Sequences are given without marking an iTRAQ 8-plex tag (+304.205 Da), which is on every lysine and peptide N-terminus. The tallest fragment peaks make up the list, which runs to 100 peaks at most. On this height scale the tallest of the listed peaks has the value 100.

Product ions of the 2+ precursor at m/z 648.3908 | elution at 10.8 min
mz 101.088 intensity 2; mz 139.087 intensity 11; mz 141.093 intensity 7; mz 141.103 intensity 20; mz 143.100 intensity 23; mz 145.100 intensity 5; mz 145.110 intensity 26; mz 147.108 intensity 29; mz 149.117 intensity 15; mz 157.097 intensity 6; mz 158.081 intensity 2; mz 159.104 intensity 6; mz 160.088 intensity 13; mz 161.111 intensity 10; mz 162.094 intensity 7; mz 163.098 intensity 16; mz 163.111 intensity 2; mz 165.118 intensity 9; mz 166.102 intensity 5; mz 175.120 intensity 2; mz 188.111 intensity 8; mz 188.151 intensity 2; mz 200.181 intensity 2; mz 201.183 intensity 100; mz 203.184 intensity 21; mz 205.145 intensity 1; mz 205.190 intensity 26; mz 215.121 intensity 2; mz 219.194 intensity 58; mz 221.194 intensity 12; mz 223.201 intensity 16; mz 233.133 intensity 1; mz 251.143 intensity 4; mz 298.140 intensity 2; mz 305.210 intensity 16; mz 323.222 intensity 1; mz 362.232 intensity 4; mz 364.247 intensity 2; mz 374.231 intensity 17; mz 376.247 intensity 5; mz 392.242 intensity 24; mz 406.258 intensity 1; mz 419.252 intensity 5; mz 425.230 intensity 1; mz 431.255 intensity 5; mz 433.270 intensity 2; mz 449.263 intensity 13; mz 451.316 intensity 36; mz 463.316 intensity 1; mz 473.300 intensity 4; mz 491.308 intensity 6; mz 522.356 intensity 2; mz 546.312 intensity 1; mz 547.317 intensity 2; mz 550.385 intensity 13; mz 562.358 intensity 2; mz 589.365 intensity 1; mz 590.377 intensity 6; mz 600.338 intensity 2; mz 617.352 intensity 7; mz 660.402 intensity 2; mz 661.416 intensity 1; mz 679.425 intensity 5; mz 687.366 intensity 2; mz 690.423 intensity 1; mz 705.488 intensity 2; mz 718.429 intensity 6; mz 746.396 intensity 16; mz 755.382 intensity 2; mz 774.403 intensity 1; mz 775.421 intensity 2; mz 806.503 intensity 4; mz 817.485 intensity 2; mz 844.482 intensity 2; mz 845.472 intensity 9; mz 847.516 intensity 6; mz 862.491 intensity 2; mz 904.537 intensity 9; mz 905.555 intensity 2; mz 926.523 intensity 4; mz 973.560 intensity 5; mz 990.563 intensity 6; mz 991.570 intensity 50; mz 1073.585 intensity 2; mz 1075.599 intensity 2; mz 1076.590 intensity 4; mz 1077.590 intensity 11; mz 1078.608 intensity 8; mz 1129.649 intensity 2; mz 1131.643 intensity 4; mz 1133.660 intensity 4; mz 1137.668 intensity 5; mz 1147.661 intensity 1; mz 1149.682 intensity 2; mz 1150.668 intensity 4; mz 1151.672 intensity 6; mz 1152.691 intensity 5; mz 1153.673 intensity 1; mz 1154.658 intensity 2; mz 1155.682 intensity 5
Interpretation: SGPAEVK [99%]
Modifications: only the fixed ones
Error: -2.8 ppm
Cleavages seen: 6 of 6
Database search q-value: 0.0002
Residues the ladder does not order: none
Fragment matches:
| m/z | ion |
|---|---|
| 305.210 | tag ion |
| 364.247 | a1 |
| 392.242 | b1 |
| 431.255 | b2-H2O |
| 449.263 | b2 |
| 451.316 | y1 |
| 546.312 | b3 |
| 550.385 | y2 |
| 617.352 | b4 |
| 661.416 | y3-H2O |
| 679.425 | y3 |
| 746.396 | b5 |
| 845.472 | b6 |
| 847.516 | y5 |
| 904.537 | y6 |

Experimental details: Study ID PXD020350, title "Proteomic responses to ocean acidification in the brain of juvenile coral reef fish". Species sampled: Acanthochromis polyacanthus. Experimental condition: material: whole brain; time: juvenile, 5 weeks old; extract: protein, tryptic peptides, SCX fractionated; mixed channels: control and elevated CO2 (short-term, long-term, inter-generational) for sensitive and tolerant parental phenotypes. Proteins were digested with trypsin. The spectra were recorded on Q Exactive HF.